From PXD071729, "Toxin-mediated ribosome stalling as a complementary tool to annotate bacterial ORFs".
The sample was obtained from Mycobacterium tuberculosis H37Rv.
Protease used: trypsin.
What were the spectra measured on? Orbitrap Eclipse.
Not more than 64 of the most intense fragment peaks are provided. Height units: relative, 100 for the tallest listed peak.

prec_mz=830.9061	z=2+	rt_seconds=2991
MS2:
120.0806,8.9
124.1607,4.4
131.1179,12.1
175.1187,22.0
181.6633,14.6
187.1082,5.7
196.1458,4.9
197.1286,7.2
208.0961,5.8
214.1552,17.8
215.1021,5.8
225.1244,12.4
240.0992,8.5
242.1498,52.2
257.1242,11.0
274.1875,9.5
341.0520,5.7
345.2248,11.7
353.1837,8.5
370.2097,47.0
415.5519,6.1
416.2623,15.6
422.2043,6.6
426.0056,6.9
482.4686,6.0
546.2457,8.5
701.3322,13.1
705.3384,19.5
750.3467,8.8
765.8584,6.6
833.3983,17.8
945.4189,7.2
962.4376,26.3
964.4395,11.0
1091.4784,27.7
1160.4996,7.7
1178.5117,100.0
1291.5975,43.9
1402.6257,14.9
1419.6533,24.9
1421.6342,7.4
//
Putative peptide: IQQISEEQC[Carbamidomethyl]EAAVR
How sure: near certain
Modifications: carbamidomethylation on C9
Molecular formula: C67H113N21O26S
Mass error: +5.4 ppm
Bond coverage: 11 of 13
Neutral mass: 1659.798 Da
Order not fixed by the main ion series: I1-Q2, C9-E10
Interpreted peaks:
1178.5117  y10
242.1498  b2
370.2097  b3
1291.5975  y11
1091.4784  y9
962.4376  y8
1419.6533  y12
175.1187  y1
705.3384  y6
833.3983  y7
214.1552  a2
416.2623  y4
1402.6257  y12-NH3
701.3322  y12-H2O++
225.1244  b2-NH3
345.2248  y3
257.1242  QQ internal
274.1875  y2
353.1837  b3-NH3
546.2457  y9++
1160.4996  y10-H2O
945.4189  y8-NH3